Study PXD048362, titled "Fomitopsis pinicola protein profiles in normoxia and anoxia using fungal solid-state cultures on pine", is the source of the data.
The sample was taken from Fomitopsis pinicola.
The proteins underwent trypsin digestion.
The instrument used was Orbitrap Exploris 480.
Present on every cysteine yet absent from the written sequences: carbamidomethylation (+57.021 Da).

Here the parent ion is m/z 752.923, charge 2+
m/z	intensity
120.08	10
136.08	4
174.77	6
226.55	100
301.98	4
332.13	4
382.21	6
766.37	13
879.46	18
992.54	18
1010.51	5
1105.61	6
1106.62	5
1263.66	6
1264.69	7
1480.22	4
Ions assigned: [(120.08, "imm. F"), (382.21, "b5-18"), (766.37, "y6"), (879.46, "y7"), (992.54, "y8"), (1105.61, "y9")]
First choice: GAIGTLLISDELFR
Estimated confidence: 90%
Mods: none | Molecular formula: C68H113N17O21 | Calculated monoisotopic mass: 1503.8297 Da | Explained intensity: 32% | Bonds covered: 4 of 13 | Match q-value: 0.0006 | Source protein: Protein DOM34 homolog (FOMPIDRAFT_1115471, S8G023) | Protein positions: 325-338 | Observed mass: 1503.831 Da